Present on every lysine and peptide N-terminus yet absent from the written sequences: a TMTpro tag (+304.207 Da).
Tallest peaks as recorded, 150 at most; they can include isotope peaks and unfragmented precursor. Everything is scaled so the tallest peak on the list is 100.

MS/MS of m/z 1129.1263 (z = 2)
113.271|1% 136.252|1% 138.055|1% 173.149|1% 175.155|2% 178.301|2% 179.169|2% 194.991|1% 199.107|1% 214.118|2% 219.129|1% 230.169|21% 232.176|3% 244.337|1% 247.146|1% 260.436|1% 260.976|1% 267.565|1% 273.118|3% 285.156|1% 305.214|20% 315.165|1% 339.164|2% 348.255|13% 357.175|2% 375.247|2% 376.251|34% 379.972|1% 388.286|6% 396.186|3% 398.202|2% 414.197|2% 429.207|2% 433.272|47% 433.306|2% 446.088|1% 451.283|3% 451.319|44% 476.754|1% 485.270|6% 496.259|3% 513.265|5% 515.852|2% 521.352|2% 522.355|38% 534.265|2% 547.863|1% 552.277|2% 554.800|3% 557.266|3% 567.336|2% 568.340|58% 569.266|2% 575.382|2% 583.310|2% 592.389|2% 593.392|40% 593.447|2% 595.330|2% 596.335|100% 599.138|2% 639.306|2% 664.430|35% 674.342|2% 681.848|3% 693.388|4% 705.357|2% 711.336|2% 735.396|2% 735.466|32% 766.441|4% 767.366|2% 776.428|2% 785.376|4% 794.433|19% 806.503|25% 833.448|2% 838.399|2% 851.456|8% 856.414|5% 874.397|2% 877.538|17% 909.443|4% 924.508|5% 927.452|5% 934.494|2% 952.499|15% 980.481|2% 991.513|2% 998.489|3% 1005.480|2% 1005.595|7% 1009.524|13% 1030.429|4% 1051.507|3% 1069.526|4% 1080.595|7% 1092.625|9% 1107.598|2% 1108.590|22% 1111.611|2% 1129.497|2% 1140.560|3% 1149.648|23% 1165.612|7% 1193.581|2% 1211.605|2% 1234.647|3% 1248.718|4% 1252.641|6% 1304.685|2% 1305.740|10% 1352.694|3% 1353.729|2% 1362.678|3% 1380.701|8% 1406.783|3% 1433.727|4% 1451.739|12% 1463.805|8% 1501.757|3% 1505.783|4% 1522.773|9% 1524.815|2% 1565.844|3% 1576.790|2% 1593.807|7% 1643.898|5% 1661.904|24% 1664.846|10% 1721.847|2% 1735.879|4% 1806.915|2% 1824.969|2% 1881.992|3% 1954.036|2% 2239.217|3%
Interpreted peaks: [(451.319, "y1"), (522.355, "y2"), (593.392, "y3"), (664.430, "y4"), (735.466, "y5"), (806.503, "y6"), (877.538, "y7"), (1005.595, "y8"), (1092.625, "y9"), (1149.648, "y10"), (1248.718, "y11"), (1305.740, "y12"), (1406.783, "y13"), (1463.805, "y14"), (1661.904, "y16"), (1824.969, "y17"), (1881.992, "y18"), (376.251, "b1"), (433.272, "b2"), (596.335, "b3"), (693.388, "b4"), (794.433, "b5"), (851.456, "b6"), (952.499, "b7"), (1009.524, "b8"), (1108.590, "b9"), (1165.612, "b10"), (1252.641, "b11"), (1380.701, "b12"), (1451.739, "b13"), (1522.773, "b14"), (1593.807, "b15"), (1664.846, "b16"), (1735.879, "b17"), (1806.915, "b18"), (433.306, "y1-H2O"), (575.382, "y3-H2O"), (1643.898, "y16-H2O"), (776.428, "b5-H2O"), (833.448, "b6-H2O"), (934.494, "b7-H2O"), (991.513, "b8-H2O"), (1433.727, "b13-H2O"), (1576.790, "b15-NH3"), (348.255, "a1"), (568.340, "a3"), (766.441, "a5"), (924.508, "a7"), (1080.595, "a9"), (199.107, "int. PT"), (214.118, "int. GVG"), (273.118, "int. GSQ"), (285.156, "int. AAAA"), (315.165, "int. GTGV"), (357.175, "int. PTGT"), (414.197, "int. PTGTG"), (513.265, "int. PTGTGV"), (305.214, "whole tag")]
Sequences that fit:
1. AGYPTGTGVGSQAAAAAAK	confident
Chemical formula: C86[13C]14H163N23[15N]4O31; Error: +0.9 ppm; Intensity explained: 80%; Cleavages seen: 18 of 18; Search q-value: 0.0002; Observed mass: 2256.238 Da; Stretches of unproven order: none

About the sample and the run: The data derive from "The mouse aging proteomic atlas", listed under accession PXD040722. The sample was sourced from Mus musculus. Experimental condition: strain: C57BL/6J; genotype: wild type; mixed in run: ages 6, 15, 24 and 30 months. The proteins underwent trypsin digestion. Mass spectrometer: Orbitrap Fusion Lumos.